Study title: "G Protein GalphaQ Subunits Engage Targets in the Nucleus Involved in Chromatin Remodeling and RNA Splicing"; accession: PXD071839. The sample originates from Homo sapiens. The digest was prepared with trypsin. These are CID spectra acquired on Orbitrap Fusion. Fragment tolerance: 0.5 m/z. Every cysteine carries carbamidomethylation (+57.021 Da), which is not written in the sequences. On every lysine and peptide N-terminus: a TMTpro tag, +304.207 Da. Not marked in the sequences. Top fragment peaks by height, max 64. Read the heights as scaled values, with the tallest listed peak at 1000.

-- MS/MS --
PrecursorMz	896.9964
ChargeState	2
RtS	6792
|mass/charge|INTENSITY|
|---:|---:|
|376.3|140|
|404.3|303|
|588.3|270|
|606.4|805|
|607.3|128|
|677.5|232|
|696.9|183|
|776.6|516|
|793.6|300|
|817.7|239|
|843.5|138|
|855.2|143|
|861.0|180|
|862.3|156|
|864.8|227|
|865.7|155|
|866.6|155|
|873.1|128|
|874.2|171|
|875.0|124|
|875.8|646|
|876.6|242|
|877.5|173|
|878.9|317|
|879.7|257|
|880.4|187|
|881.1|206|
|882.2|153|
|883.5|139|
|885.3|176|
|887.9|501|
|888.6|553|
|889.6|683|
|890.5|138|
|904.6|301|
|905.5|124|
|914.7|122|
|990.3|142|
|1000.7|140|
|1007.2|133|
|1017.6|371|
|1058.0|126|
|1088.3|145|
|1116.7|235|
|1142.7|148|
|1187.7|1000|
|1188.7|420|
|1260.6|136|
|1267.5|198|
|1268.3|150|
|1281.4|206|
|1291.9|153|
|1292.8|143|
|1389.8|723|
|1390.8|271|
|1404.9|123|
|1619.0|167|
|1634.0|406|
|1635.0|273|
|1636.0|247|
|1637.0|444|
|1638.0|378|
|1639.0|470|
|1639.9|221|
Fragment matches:
- y(7), 889.6
- y(8), 1017.6
- y(9), 1116.7
- y(10), 1187.7
- y(12), 1389.8
- b(1), 404.3
- b(3), 606.4
- b(4), 677.5
- b(5), 776.6
- b(6), 904.6
- b(12), 1619.0
- b(3)-H2O, 588.3
- a(1), 376.3
- precursor-H2O^2, 887.9
- b(3) 13C, 607.3
- y(7) 13C, 890.5
- b(6) 13C, 905.5
- y(10) 13C, 1188.7
- y(12) 13C, 1390.8
Candidates, best first:
  VSDAVQPNNYLIR (prob. 99%)
Mods: only the fixed ones; Calculated mass: 1791.9804 Da; Precursor error: -1.2 ppm; Intensity explained: 43%; Bonds covered: 6 of 12; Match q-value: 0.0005; Observed mass: 1791.978 Da; Residues whose order the peaks leave open: S2-D3, P7-I12